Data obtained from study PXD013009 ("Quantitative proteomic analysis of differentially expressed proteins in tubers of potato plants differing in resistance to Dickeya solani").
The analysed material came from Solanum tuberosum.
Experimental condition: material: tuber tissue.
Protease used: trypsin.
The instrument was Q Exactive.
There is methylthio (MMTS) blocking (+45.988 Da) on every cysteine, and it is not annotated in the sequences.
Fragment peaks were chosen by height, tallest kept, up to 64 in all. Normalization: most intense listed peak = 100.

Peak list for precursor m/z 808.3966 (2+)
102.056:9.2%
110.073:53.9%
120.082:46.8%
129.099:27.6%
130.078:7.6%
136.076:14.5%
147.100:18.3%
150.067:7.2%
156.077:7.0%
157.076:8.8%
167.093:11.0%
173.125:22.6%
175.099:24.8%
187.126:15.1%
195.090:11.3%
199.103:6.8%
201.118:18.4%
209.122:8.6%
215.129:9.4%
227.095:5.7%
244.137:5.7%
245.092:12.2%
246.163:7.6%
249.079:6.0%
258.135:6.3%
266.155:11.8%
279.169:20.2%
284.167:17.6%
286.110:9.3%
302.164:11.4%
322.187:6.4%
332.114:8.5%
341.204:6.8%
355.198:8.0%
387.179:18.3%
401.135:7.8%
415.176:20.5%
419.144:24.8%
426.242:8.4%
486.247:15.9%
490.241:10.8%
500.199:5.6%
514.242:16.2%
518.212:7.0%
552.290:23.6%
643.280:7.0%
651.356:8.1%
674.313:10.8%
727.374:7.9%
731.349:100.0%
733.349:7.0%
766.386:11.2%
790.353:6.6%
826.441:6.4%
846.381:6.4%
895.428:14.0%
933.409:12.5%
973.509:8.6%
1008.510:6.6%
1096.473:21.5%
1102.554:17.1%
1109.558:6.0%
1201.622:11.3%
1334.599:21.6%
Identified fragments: [(426.242, "y4"), (727.374, "y7 +TAE"), (826.441, "y8 +V"), (973.509, "y9 +F"), (1102.554, "y10 +E"), (1201.622, "y11 +V"), (415.176, "b4"), (514.242, "b5 +V"), (643.280, "b6 +E"), (790.353, "b7 +F"), (387.179, "a4"), (486.247, "a5"), (102.056, "Imm-E"), (110.073, "Imm-H"), (120.082, "Imm-F"), (136.076, "Imm-Y")]
Candidates, best first: {"GYGHVEFVTAEAAHK": "99%"}
Calculated monoisotopic mass: 1614.7791 Da
Intensity explained: 29%
Cleavages seen: 6 of 14
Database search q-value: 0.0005
Neutral mass: 1614.779 Da
Order not fixed by the main ion series: G1-H4, T9-E11, A12-K15